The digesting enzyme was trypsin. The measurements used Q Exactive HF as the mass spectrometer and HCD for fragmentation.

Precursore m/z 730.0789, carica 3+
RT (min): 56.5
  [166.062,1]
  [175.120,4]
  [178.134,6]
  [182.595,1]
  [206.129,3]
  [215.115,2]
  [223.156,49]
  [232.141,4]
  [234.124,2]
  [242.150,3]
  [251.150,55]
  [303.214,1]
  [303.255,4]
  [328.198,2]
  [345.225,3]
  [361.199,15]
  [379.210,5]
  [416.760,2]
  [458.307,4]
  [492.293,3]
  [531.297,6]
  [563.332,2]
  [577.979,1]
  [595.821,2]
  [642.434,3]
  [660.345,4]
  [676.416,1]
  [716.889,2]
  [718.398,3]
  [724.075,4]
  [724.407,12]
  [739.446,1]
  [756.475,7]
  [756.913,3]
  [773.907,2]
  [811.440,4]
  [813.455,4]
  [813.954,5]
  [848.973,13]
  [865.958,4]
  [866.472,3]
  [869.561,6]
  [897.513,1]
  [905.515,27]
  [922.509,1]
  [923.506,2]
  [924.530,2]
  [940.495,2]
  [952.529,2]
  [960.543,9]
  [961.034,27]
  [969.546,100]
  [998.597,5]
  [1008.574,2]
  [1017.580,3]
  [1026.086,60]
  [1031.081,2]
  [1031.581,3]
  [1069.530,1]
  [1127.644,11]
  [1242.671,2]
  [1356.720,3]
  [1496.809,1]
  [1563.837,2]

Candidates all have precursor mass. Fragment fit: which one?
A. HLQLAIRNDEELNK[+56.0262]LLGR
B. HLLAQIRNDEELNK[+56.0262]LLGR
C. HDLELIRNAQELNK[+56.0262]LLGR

A
Number of matched b and y ions: 30 for A, 26 for B and 16 for C.

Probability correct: 0.90
Ion assignments: 175.120 y1; 215.115 y2-NH3; 223.156 a2; 232.141 y2; 242.150 internal-LQ; 251.150 b2; 328.198 y3-NH3; 345.225 y3; 361.199 b3-H2O; 379.210 b3; 416.760 b7^2; 458.307 y4; 492.293 b4; 531.297 b9^2; 563.332 b5; 595.821 b10^2; 642.434 y5; 660.345 b11^2; 676.416 b6; 716.889 b12^2; 724.075 precursor-H2O^3; 724.407 precursor-NH3^3; 739.446 y6-NH3; 756.475 y6; 756.913 y12^2; 773.907 b13^2; 813.455 y13^2; 813.954 y13^2 M+1; 848.973 y14^2; 865.958 b14^2; 869.561 y7; 905.515 y15^2; 922.509 b15^2; 960.543 y16-H2O^2; 961.034 y16-NH3^2; 969.546 y16^2; 998.597 y8; 1017.580 y17-NH3^2; 1026.086 y17^2; 1127.644 y9; 1242.671 y10; 1356.720 y11